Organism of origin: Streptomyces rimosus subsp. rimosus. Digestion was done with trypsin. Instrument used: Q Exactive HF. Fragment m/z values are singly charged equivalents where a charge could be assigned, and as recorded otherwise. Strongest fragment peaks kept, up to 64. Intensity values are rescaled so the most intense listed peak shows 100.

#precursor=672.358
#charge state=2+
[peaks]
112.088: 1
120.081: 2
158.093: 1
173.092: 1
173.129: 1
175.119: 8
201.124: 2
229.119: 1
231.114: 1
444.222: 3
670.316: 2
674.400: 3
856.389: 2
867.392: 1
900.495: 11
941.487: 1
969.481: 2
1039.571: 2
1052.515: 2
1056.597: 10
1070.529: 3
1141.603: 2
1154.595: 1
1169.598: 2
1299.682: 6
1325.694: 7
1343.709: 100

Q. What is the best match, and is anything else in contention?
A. ATDRPEWITVR
Assignment confidence: near certain

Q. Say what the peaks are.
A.
112.09: immonium R-NH3
158.09: y1-NH3+
173.09: b2+
175.12: y1+
444.22: b4+
670.32: b6+
674.40: y5+
856.39: b7+
900.50: y7+
941.49: a8+
969.48: b8+
1039.57: y8-NH3+
1052.52: b9-H2O+
1056.60: y8+
1070.53: b9+
1141.60: a10+
1154.60: y9-NH3+
1169.60: b10+
1343.71: p+

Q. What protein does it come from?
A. PRC-barrel domain protein (SRIMR7_11620, A0ABY3YY85), residues 36 to 46.

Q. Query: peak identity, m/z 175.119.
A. It is y1+ at m/z 175.119: the last residue (R), charge 1+.